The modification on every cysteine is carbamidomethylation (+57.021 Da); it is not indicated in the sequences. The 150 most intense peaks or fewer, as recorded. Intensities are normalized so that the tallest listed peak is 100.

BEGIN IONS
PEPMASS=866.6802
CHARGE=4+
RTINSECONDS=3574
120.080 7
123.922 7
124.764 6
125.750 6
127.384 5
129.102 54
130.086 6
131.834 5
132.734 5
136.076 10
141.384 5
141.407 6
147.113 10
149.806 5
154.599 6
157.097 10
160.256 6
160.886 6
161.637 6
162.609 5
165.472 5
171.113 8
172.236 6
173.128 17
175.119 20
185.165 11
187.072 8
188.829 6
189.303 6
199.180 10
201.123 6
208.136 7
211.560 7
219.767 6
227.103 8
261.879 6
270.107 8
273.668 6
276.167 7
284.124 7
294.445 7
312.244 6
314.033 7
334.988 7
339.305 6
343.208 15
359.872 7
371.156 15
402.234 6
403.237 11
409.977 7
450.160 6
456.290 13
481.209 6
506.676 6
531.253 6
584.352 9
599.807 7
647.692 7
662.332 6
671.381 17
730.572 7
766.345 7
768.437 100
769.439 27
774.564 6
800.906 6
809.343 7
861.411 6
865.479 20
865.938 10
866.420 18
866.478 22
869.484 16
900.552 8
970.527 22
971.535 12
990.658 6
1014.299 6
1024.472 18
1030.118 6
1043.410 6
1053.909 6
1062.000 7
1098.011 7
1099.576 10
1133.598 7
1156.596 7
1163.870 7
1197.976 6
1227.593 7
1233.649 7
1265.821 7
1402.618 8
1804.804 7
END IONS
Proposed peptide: SKPEGSFQYPASYHSNQTLALGETTPSQLPAR at M+1
Match confidence: high
Calculated mass: 3461.6852 Da; Protein match: Catenin delta-2 (CTNND2, Q9UQB3); Residues: 160-191; Order taken from the database: S1-P3, E4-Q8, P10-L19, A20-L21, P30-A31
Fragment ions: 120.080 = imm F; 136.076 = imm Y; 157.097 = b3++; 175.119 = y1; 284.124 = internal PEG; 343.208 = y3; 371.156 = internal PEGS; 456.290 = y4; 584.352 = y5; 671.381 = y6; 768.437 = y7; 769.439 = y7 iso1; 861.411 = b8; 869.484 = y8; 970.527 = y9; 971.535 = y9 iso1; 1024.472 = b9; 1062.000 = b19++; 1099.576 = y10; 1156.596 = y11

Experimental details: The sample was obtained from Homo sapiens. Experimental condition: clinical group: histologically normal; time: adult; material: frontal cortex; extract: SDS-PAGE gel protein fractionation; method: gel fractionation, LTQ Orbitrap Elite; fraction: 05. Tandem mass spectra were obtained by HCD.